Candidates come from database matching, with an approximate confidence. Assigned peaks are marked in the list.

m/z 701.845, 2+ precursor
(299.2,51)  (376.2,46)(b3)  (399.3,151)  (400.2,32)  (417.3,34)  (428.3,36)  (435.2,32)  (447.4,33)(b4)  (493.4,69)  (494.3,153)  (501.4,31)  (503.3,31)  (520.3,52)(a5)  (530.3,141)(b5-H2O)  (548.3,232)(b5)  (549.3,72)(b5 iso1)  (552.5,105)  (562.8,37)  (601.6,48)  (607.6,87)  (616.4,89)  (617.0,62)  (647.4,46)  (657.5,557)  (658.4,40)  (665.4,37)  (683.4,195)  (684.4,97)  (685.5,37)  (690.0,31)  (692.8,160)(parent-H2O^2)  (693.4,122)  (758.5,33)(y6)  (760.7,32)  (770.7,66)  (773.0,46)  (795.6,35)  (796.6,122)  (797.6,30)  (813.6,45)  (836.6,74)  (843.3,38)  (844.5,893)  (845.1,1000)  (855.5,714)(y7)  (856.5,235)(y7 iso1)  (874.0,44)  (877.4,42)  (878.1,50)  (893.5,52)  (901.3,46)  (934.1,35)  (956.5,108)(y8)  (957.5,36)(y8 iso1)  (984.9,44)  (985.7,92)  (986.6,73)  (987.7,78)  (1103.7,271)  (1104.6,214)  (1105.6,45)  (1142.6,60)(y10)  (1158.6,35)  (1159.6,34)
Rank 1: FLDATPPEVEER
Probability correct: 90%
Close rivals: none close
Chemical formula: C62H95N15O22; Monoisotopic mass: 1401.6776 Da; Explained intensity: 25%; Taxon: Chlamydomonas reinhardtii; Observed mass: 1401.675 Da; Residues the ladder does not order: F1-L2, P7-R12

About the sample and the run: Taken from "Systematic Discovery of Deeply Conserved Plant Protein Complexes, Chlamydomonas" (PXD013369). The sample comes from Chlamydomonas reinhardtii. Experimental condition: run type: fraction series; strain: UTEX 2337 (cell wall-less); material: whole cells; extract: nuclear extract (CelLytic PN kit); method: size exclusion fractionation (BioSep-SEC-s4000), Orbitrap Fusion; fraction: 27. Peptides were generated by digestion with trypsin. The fragment scans are low resolution (about ±0.5 m/z).